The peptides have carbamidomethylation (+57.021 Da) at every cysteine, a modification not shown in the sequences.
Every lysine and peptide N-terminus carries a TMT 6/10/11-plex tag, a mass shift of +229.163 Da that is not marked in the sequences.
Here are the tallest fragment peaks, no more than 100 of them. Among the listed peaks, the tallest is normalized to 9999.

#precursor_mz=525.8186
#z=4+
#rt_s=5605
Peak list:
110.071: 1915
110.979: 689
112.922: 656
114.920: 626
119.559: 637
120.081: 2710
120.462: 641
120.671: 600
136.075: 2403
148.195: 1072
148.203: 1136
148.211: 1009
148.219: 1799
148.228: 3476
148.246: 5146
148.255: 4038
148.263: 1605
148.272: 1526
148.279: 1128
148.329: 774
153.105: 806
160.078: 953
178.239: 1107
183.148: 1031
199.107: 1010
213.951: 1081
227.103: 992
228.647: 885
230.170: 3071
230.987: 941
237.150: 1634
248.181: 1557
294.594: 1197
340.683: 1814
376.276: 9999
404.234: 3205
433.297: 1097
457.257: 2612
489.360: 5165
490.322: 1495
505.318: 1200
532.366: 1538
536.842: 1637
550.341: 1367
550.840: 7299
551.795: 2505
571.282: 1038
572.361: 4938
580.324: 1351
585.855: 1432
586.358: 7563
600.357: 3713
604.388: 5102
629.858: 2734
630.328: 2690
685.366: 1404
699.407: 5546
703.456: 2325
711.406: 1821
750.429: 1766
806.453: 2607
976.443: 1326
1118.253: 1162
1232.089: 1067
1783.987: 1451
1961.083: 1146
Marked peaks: 376.276 [y1], 489.360 [y2], 604.388 [y3], 703.456 [y4], 630.328 [b4], 550.840 [b6 2+], 586.358 [b7 2+], 699.407 [b9 2+], 806.453 [b11 2+], 230.170 [cleaved tag]
Proposed peptide: VEGDLKAPEVDIK, very high, 99%
PTMs: only the fixed ones
Precursor error: +0.3 ppm
Matched intensity: 36%
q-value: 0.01

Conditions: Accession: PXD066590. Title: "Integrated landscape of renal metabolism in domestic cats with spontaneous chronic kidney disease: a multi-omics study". The sample was obtained from Felis catus. Experimental condition: material: kidney medulla. The peptides result from digestion with trypsin. Source instrument: Orbitrap Fusion Lumos.